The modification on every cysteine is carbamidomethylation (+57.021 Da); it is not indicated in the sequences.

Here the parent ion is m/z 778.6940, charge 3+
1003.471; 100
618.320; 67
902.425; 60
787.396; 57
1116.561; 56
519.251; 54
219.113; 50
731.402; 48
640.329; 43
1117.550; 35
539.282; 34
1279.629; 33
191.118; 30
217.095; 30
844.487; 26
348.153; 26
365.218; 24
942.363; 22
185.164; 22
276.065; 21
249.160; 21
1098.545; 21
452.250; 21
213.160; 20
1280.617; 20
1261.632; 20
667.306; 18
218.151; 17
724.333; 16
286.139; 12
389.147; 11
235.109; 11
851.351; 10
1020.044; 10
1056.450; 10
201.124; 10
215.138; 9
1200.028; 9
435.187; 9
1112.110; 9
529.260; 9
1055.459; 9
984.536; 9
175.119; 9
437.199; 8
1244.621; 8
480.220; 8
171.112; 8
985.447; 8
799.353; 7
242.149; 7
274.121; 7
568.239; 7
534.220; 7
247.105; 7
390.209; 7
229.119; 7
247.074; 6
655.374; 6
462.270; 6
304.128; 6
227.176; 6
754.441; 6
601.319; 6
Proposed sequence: FAEYGVDCLYLTDFTSSFAK (99%)
Modifications: only the fixed ones
Formula: C108H152N22O34S
Theoretical neutral mass: 2333.0562 Da
Precursor error: +1.7 ppm
Matched intensity: 57%
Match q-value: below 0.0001
Protein match: Riboflavin biosynthesis protein (IGS65_002560, A0AAX1K3T6)
Location: 84-103
Observed mass: 2333.060 Da
Interpreted peaks: 191.118 a2+, 201.124 y2-NH3+, 215.138 internal-LT, 217.095 internal-SF-H2O, 218.151 y2+, 219.113 b2+, 235.109 internal-SF, 274.121 internal-CL, 276.065 internal-DC, 348.153 b3+, 365.218 y3+, 389.147 internal-DCL, 435.187 internal-YGVD, 452.250 y4+, 539.282 y5+, 568.239 b5+, 640.329 y6+, 667.306 b6+, 787.396 y7+, 902.425 y8+, 942.363 b8+, 985.447 y9-H2O+, 1003.471 y9+, 1055.459 b9+, 1098.545 y10-H2O+, 1116.561 y10+, 1279.629 y11+

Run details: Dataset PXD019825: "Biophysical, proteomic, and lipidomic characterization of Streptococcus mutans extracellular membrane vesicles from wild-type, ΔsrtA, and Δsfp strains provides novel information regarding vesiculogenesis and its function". Sampled organism(s): Streptococcus mutans serotype C. Recorded for this sample: material: cytoplasmic membrane; medium: Terleckyj defined medium; genotype: srtA deletion. The proteins were cleaved with trypsin. Instrument | Q Exactive HF.